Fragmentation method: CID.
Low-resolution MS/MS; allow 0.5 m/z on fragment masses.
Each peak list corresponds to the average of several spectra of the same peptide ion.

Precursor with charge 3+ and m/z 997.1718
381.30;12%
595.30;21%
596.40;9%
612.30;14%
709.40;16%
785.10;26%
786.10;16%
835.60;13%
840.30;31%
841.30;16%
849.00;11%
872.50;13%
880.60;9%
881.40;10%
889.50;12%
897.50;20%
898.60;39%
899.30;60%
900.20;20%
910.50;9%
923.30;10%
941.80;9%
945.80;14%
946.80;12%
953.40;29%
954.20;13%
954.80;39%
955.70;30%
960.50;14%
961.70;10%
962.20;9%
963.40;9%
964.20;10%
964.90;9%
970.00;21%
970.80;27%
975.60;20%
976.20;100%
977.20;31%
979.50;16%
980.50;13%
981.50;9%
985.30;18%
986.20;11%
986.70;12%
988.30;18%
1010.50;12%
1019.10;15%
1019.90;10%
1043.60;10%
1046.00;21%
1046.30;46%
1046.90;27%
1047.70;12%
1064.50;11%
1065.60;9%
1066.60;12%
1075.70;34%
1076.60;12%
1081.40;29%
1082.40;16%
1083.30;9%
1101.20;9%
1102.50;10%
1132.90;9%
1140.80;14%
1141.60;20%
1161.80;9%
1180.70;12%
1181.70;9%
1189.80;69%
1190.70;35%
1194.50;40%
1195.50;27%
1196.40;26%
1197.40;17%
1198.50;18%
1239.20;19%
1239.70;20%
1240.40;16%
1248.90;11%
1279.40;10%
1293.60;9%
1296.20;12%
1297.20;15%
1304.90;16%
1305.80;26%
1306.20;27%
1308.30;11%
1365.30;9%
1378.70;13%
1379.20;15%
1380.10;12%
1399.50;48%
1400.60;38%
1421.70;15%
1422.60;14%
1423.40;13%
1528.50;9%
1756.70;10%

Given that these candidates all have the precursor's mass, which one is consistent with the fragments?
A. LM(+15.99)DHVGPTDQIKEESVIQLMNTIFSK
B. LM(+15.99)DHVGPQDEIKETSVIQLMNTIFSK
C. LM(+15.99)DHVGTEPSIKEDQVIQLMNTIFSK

C.

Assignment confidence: almost certain
Ion assignments:
595.30: y5
709.40: y6
840.30: y7
953.40: y8
1081.40: y9
1194.50: y10
1293.60: y11
1421.70: y12
897.50: y15++
1046.30: y18++
1189.80: y21++
1239.20: y22++
1365.30: y24++
612.30: b5
899.30: b8
849.00: b15++
898.60: b16++
954.80: b17++
1019.10: b18++
1075.70: b19++
1198.50: b21++
1378.70: b24++
1066.60: b19-H2O++
1296.20: b23-H2O++
596.40: y5 isotope
841.30: y7 isotope
900.20: b8 isotope
1082.40: y9 isotope
1195.50: y10 isotope
1422.60: y12 isotope